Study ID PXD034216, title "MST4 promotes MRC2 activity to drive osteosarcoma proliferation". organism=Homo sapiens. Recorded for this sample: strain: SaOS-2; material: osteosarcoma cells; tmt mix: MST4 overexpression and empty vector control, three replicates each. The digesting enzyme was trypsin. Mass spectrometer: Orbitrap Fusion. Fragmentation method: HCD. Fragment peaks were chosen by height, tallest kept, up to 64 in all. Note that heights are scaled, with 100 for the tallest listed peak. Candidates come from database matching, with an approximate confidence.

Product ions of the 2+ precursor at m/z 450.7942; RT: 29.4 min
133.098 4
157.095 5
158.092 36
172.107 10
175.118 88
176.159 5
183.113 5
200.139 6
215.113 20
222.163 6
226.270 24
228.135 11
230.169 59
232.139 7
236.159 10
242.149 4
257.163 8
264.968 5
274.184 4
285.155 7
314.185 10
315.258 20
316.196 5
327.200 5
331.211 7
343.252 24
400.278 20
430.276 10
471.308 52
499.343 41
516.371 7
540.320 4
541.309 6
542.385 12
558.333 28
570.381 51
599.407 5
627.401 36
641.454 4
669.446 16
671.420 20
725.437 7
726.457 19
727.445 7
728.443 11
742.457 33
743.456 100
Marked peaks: y1 +R 175.118, y2 +V 274.184, y3 +G 331.211, y4 +V 430.276, b2 +[+229.1629]-AV 400.278, b3 +A 471.308, b4 +V 570.381, b5 +G 627.401, b6 +V 726.457, y1-NH3 158.092, y2-NH3 257.163, y3-NH3 314.185, a4 542.385, a5 599.407, int(AVG) 228.135, int(VAVG) 327.200, whole tag 230.169
First choice: [+229.1629]-AVAVGVR
Confidence in the match: 0.90
Modified residues: a TMT 6/10/11-plex tag on the N-terminus; Molecular formula: C37[13C]4H74N11[15N]O10; Intensity explained: 49%; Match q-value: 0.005; Source protein: Isoform 2 of N-alpha-acetyltransferase 38, NatC auxiliary subunit (NAA38, Q9BRA0-2); Protein positions: 2-8; Taxon: Homo sapiens; Stretches of unproven order: A1-V2